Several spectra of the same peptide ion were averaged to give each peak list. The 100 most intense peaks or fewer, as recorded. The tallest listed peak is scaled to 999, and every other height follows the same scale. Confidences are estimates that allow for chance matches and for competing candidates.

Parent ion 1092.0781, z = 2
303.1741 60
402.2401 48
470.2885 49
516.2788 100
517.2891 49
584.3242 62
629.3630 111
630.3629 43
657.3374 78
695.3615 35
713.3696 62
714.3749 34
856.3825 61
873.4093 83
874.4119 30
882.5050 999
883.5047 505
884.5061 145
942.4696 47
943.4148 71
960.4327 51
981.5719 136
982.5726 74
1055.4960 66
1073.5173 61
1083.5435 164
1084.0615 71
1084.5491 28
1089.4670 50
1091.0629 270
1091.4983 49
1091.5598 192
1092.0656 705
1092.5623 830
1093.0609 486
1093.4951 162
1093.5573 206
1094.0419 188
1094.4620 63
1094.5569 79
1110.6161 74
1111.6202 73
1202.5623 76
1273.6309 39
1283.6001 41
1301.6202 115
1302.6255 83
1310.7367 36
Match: VLSVANEC(cam)SIEVPGVLNVQR
Confidence in the match: almost certain
Mods: carbamidomethylation on C8 | Formula: C93H159N27O31S | Matched intensity: 84% | Residues the ladder does not order: V1-S3, V4-A5, P13-V15, Q19-R20
Peak identities:
y_2	303.1741
y_3	402.2401
b_5	470.2885
y_4	516.2788
y_4 13C	517.2891
b_6	584.3242
y_5	629.3630
y_5 13C	630.3629
b_7-H2O	695.3615
b_7	713.3696
b_7 13C	714.3749
b_8-NH3	856.3825
b_8	873.4093
b_8 13C	874.4119
y_8	882.5050
y_8 13C	883.5047
y_8 13C2	884.5061
y_17++	942.4696
b_9-NH3	943.4148
b_9	960.4327
y_9	981.5719
y_9 13C	982.5726
b_10-H2O	1055.4960
b_10	1073.5173
precursor-NH3++	1083.5435
precursor-NH3++ 13C	1084.0615
precursor-NH3++ 13C2	1084.5491
precursor++	1092.0656
precursor++ 13C	1092.5623
precursor++ 13C2	1093.0609
precursor++ 13C3	1093.5573
y_10	1110.6161
y_10 13C	1111.6202
b_11	1202.5623
a_12	1273.6309
b_12-H2O	1283.6001
b_12	1301.6202
b_12 13C	1302.6255
y_12	1310.7367

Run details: Organism of origin: Zea mays. Peptides were fragmented with CID.